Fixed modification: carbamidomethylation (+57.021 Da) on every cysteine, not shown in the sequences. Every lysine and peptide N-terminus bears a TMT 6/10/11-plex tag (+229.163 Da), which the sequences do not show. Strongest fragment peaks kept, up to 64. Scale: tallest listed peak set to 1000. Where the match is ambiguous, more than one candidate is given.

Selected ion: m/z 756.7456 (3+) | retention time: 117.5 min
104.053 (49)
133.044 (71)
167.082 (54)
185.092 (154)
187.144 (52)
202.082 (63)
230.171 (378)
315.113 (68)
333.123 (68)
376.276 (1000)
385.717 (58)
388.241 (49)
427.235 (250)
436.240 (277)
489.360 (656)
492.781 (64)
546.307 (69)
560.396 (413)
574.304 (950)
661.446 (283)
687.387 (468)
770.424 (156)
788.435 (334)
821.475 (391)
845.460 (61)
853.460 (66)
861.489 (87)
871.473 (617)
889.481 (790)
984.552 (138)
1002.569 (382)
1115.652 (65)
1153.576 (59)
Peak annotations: 376.28 (y1); 489.36 (y2); 560.40 (y3); 661.45 (y4); 821.48 (y5); 388.24 (b2); 574.30 (b4); 687.39 (b5); 788.44 (b6); 889.48 (b7); 1002.57 (b8); 1115.65 (b9); 770.42 (b6-H2O); 871.47 (b7-H2O); 984.55 (b8-H2O); 546.31 (a4); 861.49 (a7); 202.08 (internal NS); 315.11 (internal NSM-H2O); 333.12 (internal NSM); 104.05 (Imm-M); 133.04 (Imm-C(cam)); 230.17 (tag ion)
Sequence: GTGELTTLLNSMCTAIK - almost certain
Modifications: only the fixed ones
Precursor error: -5.3 ppm
Bond coverage: 12 of 16
From protein: Fructose-1,6-bisphosphatase 1 (fbp1b, Q7T337)
Observed mass: 2267.215 Da
Residues the ladder does not order: G1-T2, G3-E4, N10-M12

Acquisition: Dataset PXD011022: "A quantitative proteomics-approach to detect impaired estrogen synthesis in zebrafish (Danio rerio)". The analysed material came from Danio rerio. Recorded for this sample: material: liver; time: 21 days exposure. Proteins were subjected to digestion with trypsin. Spectrometer: Q Exactive.